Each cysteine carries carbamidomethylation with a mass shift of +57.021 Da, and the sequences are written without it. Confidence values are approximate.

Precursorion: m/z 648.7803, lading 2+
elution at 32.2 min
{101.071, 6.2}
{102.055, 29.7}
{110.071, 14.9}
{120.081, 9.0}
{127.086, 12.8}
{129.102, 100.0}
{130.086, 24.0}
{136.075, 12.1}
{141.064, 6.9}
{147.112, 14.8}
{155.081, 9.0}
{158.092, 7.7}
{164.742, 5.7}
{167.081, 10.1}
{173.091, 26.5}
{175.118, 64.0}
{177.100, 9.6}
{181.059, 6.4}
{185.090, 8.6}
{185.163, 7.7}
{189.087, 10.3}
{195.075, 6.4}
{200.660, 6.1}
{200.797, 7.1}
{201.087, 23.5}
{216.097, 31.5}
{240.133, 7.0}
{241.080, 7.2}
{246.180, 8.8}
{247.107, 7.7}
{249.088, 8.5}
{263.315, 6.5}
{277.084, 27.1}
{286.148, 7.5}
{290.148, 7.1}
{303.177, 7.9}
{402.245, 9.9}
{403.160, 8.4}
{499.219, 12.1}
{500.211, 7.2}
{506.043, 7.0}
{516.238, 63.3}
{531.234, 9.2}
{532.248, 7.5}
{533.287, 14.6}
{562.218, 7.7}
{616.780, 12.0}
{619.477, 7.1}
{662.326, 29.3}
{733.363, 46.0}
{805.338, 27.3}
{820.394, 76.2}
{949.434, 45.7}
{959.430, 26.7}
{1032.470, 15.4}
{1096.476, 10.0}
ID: AEM(+15.99)ESAEMVQR (99%)
Calculated mass: 1295.5486 Da
Precursor mass error: -2.0 ppm
Bonds covered: 9 of 10
Source protein: 1-phosphatidylinositol-5-phosphate 4-kinase (MEDL_59302, A0A8S3UTM7)
Position in protein: 297-307
Observed mass: 1295.546 Da
Marked peaks: imm(Q) = 101.071; imm(E) = 102.055; y1-NH3 = 158.092; a2 = 173.091; y1 = 175.118; b2 = 201.087; y2-NH3 = 286.148; y2 = 303.177; y3 = 402.245; y4 = 533.287; precursor-CH4SO++ = 616.780; y5 = 662.326; y6 = 733.363; y7 = 820.394; y8 = 949.434; y9-CH4SO = 1032.470; y9 = 1096.476

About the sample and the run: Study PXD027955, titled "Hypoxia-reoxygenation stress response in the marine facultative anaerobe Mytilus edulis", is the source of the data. In terms of species, the sample is from Mytilus edulis. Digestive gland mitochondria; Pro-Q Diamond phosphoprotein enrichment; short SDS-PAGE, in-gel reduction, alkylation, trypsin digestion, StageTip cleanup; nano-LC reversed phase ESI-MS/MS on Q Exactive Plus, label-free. Recorded for this sample: material: digestive gland mitochondria; extract: phosphoprotein enrichment; treatment: normoxic control. Proteolytic enzyme: trypsin.